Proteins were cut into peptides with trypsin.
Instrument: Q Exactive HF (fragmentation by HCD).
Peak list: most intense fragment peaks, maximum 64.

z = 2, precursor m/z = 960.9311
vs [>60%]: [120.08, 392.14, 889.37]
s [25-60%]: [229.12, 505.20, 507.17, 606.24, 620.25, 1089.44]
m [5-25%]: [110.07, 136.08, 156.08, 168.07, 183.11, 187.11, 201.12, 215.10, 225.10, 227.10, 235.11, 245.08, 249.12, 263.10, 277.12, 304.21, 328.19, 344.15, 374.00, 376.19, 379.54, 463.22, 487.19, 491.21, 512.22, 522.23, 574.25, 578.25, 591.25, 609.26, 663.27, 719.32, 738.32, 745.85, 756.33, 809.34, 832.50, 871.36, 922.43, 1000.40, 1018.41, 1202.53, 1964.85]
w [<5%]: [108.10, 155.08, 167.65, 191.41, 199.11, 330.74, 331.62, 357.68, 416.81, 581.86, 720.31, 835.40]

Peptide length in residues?
17 amino acid residues.

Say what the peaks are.
889.37 = y(8), 120.08 = imm(F), 392.14 = DFE internal, 505.20 = y(4), 507.17 = DFED internal, 606.24 = y(5), 1089.44 = y(10), 620.25 = b(5), 229.12 = b(2), 1202.53 = y(11), 522.23 = PEGTH internal, 277.12 = FE internal, 1000.40 = y(9)-H2O, 663.27 = y(6), 609.26 = PEGTHS internal, 235.11 = SF internal, 719.32 = b(6), 110.07 = imm(H), 263.10 = y(2)-H2O, 328.19 = DVI internal, 376.19 = b(3), 1018.41 = y(9), 491.21 = FEDV internal, 249.12 = FE-CO internal, 344.15 = EDV internal, 225.10 = HS internal, 227.10 = EP internal, 245.08 = ED internal, 201.12 = a(2), 871.36 = y(8)-H2O, 487.19 = y(4)-H2O, 187.11 = DV-CO internal, 215.10 = DV internal, 199.11 = EP-CO internal

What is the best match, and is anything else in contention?
IDFEDVIAEPEGTHSFD
Match confidence: 99%

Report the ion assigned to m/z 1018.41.
That's y(9) at m/z 1018.41, in other words the last 9 residues (EPEGTHSFD), charge 1+.

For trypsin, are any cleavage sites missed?
Missed cleavages: none.

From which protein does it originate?
Caveolin-1 (CAV1, Q03135), residues 66 to 82.

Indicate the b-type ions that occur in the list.
b2, b3, b5 and b6.